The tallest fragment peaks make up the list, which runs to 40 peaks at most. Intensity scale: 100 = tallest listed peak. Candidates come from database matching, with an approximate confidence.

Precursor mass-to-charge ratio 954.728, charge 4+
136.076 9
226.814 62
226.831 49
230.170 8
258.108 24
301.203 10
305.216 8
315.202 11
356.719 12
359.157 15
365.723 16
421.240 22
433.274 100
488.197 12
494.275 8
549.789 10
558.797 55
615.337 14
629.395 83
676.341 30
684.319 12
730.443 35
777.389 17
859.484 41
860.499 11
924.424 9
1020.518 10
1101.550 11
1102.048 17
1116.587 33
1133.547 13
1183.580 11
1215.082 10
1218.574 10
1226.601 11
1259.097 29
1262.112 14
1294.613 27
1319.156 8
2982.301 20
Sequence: (+304.21)-QPVTEQEIASYYEQNK(+304.21)NNFM(+15.99)TPEQFR (very likely)
Modifications: a TMTpro tag on the N-terminus, a TMTpro tag on K16 and oxidation on M20 | Elemental formula: C156[13C]14H257N39[15N]4O54S | Monoisotopic mass: 3814.8758 Da | Bonds covered: 10 of 25 | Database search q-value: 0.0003 | Measured neutral mass: 3814.883 Da | Residues whose order the peaks leave open: P2-V3, Q6-E7, I8-S10, Y12-F19, P22-R26
Identified fragments:
- 136.08: imm. Y
- 258.11: internal EQ
- 305.22: cleaved tag
- 359.16: internal TEQ
- 433.27: b1
- 488.20: internal TEQE
- 629.40: b3
- 676.34: y5
- 684.32: internal PVTEQE
- 730.44: b4
- 777.39: y6
- 859.48: b5
- 924.42: y7
- 1101.55: y15-CH4SO++
- 1102.05: y15-CH4SO++ isotope
- 1116.59: b7
- 1133.55: y15++
- 1215.08: y16++

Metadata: The peptides result from digestion with trypsin. Acquisition instrument: Orbitrap Fusion Lumos.